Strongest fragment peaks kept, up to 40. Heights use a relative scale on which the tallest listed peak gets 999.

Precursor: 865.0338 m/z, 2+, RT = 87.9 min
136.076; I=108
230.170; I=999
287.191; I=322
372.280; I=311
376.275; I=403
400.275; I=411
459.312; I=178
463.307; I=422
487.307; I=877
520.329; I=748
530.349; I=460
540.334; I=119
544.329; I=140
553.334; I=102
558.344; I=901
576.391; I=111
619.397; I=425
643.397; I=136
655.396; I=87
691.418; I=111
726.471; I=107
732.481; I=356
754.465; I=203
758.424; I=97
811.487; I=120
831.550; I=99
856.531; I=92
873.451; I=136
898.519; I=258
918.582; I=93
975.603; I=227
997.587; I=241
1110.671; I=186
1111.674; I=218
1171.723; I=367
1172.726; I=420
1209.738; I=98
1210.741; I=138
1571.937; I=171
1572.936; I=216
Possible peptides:
1) [+229.1629]-GLSAPVGSVLVGSK[+229.1629]	0.99
Mods: a TMT 6/10/11-plex tag on the N-terminus and a TMT 6/10/11-plex tag on K14
Chemical formula: C72[13C]8H139N17[15N]2O22
Precursor error: -1.2 ppm
Intensity explained: 88%
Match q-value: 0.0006
Taxon: Drosophila melanogaster
Residues whose order the peaks leave open: none
Annotation: 376.275 -> y1, 463.307 -> y2, 520.329 -> y3, 619.397 -> y4, 732.481 -> y5, 831.550 -> y6, 918.582 -> y7, 975.603 -> y8, 1171.723 -> y10, 287.191 -> b1, 400.275 -> b2, 487.307 -> b3, 558.344 -> b4, 655.396 -> b5, 754.465 -> b6, 811.487 -> b7, 898.519 -> b8, 997.587 -> b9, 1110.671 -> b10, 1209.738 -> b11, 540.334 -> b4-18, 372.280 -> a2, 459.312 -> a3, 530.349 -> a4, 726.471 -> a6, 553.334 -> internal PVGSVL, 230.170 -> intact tag, 1111.674 -> b10 isotope, 1172.726 -> y10 isotope, 1210.741 -> b11 isotope

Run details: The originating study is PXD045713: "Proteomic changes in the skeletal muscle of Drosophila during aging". Source organism: Drosophila melanogaster. Sample conditions: run type: fraction series; strain: w1118; material: thorax (skeletal muscle), male; mixed conditions: age 1 week and 8 weeks; fraction: 7. Digestion enzyme: trypsin. MS2 spectra: HCD, acquired on Orbitrap Fusion.